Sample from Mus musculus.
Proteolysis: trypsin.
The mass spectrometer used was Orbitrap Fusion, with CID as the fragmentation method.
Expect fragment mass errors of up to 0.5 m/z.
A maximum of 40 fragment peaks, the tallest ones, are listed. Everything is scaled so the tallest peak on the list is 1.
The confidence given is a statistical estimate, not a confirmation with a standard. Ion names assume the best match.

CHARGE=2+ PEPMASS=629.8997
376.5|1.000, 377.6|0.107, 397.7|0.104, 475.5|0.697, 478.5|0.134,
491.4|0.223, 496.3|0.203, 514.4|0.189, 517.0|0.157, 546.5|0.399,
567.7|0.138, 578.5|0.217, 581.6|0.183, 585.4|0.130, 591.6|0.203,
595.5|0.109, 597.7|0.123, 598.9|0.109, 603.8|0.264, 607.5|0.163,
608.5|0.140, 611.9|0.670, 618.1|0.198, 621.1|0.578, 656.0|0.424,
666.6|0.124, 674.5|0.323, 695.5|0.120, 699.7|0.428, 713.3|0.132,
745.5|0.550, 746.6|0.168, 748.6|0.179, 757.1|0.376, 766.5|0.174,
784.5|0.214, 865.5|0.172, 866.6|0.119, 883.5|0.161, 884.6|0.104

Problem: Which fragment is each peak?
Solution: {"376.5": "y(1)", "475.5": "y(2)", "546.5": "y(3)", "674.5": "y(4)", "745.5": "y(5)", "517.0": "y(8)++", "514.4": "b(5)", "585.4": "b(6)", "713.3": "b(7)", "784.5": "b(8)", "883.5": "b(9)", "496.3": "b(5)-H2O", "695.5": "b(7)-H2O", "766.5": "b(8)-H2O", "865.5": "b(9)-H2O", "621.1": "parent-H2O++", "377.6": "y(1) isotope", "746.6": "y(5) isotope", "866.6": "b(9)-H2O isotope", "884.6": "b(9) isotope"}

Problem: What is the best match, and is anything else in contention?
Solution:
- LLSTVAQAVK(+229.16)	99%

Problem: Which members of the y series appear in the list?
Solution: y1, y2, y3, y4, y5 and y8.